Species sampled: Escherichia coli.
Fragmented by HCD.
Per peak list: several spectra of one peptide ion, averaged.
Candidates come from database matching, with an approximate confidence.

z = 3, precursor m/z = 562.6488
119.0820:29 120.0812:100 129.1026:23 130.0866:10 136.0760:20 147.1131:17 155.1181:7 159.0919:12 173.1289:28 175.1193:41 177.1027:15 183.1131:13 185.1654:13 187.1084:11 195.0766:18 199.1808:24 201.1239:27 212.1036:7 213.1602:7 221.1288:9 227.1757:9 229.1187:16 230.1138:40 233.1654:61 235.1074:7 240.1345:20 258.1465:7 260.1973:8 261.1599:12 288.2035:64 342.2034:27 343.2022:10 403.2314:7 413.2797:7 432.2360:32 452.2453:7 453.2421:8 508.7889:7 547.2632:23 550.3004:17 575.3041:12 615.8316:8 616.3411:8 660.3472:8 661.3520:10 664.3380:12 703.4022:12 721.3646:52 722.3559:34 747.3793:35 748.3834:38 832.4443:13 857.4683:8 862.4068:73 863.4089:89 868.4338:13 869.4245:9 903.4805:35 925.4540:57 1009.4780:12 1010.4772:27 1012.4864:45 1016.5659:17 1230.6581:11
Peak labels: 147.11 [y1] | 575.30 [y5] | 703.40 [y6] | 832.44 [y7] | 903.48 [y8] | 452.25 [y8^2] | 1016.57 [y9] | 508.79 [y9^2] | 1230.66 [y11] | 615.83 [y11^2] | 230.11 [b2] | 343.20 [b3] | 129.10 [y1-H2O] | 130.09 [y1-NH3] | 212.10 [b2-H2O] | 616.34 [y11^2 13C]
Best candidate: TQLIDVIAEKAELS(fo)K 90%
Formula: C74H128N18O26; Monoisotopic mass: 1684.9247 Da; Backbone bonds with an ion: 9 of 14; From protein: DNA-binding protein HU-alpha (hupA, P0ACF0); Residues: 4-18; Protein's organism: Escherichia coli; Stretches of unproven order: T1-Q2, D5-V6, A11-S14